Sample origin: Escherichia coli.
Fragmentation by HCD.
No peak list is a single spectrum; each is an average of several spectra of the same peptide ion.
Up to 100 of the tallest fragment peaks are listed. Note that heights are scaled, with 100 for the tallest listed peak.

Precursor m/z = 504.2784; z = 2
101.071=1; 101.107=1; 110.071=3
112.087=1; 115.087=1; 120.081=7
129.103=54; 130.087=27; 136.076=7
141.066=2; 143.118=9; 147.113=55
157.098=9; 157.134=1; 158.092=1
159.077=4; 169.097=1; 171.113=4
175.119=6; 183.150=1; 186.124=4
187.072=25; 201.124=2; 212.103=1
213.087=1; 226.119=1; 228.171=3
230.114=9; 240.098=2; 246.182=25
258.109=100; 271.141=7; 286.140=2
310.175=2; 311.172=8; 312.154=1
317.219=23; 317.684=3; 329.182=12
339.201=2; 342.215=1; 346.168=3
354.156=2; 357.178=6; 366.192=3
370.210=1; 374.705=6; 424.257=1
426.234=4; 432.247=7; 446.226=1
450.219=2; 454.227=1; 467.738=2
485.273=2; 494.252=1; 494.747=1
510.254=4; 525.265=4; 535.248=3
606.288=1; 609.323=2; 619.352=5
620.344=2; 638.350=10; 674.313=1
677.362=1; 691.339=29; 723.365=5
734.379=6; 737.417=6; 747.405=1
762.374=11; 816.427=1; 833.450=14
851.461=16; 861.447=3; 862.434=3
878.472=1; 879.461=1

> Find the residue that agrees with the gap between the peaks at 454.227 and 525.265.
The two peaks differ by 71.038; this matches alanine (A), residue mass 71.037.

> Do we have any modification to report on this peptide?
Yes, the following: a sodium ion in place of a proton on D7.

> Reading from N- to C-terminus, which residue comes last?
Lysine (K).

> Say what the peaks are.
147.113 = y1 +K, 246.182 = y2 +V, 317.219 = y3 +A, 454.227 = y4 +D[Cation:Na], 525.265 = y5 +A, 638.350 = y6 +L, 737.417 = y7 +V, 851.461 = y8 +N, 426.234 = y8++, 157.098 = b2 +GV, 271.141 = b3 +N, 370.210 = b4 +V, 691.339 = b7 +LAD[Cation:Na], 762.374 = b8 +A, 861.447 = b9 +V, 130.087 = y1-NH3, 228.171 = y2-H2O, 620.344 = y6-H2O, 833.450 = y8-H2O, 674.313 = b7-NH3, 129.103 = a2, 342.215 = a4, 734.379 = a8, 143.118 = internal-AV-CO, 171.113 = internal-AV, 101.107 = K immonium

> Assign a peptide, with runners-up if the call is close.
  GVNVLADAVK, carrying a sodium ion in place of a proton (+21.982 Da) at an undetermined site (0.99)